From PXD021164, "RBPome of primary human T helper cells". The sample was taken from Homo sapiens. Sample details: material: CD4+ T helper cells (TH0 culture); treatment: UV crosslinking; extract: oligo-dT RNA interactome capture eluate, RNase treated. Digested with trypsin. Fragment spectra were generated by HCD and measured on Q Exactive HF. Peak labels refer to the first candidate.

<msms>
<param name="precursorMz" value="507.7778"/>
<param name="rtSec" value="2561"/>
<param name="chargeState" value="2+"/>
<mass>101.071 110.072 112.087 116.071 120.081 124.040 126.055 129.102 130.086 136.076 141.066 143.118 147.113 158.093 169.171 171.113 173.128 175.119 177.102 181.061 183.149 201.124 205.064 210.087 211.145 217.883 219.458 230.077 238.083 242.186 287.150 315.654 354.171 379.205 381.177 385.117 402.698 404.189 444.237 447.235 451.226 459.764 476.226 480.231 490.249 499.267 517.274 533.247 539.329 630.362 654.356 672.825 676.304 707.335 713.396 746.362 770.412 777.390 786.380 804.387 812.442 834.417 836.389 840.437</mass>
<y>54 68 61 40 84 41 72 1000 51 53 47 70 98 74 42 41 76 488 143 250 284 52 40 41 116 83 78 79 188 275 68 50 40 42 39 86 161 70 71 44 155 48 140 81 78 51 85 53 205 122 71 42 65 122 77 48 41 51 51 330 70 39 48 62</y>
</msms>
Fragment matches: 175.119 (y(1) +R); 539.329 (y(5)); 476.226 (b(3) +FRD[+57.0215]); 533.247 (b(4) +G); 315.654 (b(5) 2+ +P); 840.437 (b(7) +PL); 158.093 (y(1)-NH3); 287.150 (b(2)-NH3); 812.442 (a(7)); 499.267 (precursor-NH3 2+); 112.087 (R-NH3 immonium); 120.081 (F immonium)
Suggested sequence: FRD[+57.0215]GPPLR
Confidence in the match: very low
Alternative assignments: [+57.0215]-FRDGPPLR (very low)